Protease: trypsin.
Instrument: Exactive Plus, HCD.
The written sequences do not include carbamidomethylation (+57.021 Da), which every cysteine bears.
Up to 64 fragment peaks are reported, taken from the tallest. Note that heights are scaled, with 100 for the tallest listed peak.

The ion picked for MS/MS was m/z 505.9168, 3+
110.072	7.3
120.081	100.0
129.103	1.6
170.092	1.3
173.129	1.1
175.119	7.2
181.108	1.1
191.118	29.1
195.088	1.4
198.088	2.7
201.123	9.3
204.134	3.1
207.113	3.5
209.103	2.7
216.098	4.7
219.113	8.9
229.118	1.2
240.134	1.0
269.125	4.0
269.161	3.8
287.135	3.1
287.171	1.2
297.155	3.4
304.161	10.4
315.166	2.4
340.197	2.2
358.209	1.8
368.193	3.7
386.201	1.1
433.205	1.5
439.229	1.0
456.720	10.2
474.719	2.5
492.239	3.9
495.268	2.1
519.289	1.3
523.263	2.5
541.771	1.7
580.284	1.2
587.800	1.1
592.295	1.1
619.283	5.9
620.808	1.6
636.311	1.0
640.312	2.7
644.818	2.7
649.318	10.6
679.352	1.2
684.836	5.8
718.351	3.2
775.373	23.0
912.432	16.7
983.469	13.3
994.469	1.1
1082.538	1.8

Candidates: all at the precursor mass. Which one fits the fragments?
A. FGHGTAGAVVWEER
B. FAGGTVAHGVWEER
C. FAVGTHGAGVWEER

B, sequence FAGGTVAHGVWEER.

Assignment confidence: 0.99
Assignments: 175.119 (y1), 304.161 (y2), 433.205 (y3), 619.283 (y4), 718.351 (y5), 775.373 (y6), 912.432 (y7), 456.720 (y7 2+), 983.469 (y8), 492.239 (y8 2+), 1082.538 (y9), 541.771 (y9 2+), 592.295 (y10 2+), 620.808 (y11 2+), 649.318 (y12 2+), 684.836 (y13 2+), 219.113 (b2), 287.135 (y2-NH3), 640.312 (y12-H2O 2+), 191.118 (a2), 173.129 (TV-CO internal), 181.108 (AH-CO internal), 195.088 (HG internal), 198.088 (GGT-H2O internal), 201.123 (TV internal), 209.103 (AH internal), 216.098 (GGT internal), 315.166 (GGTV internal), 110.072 (Imm-H), 120.081 (Imm-F)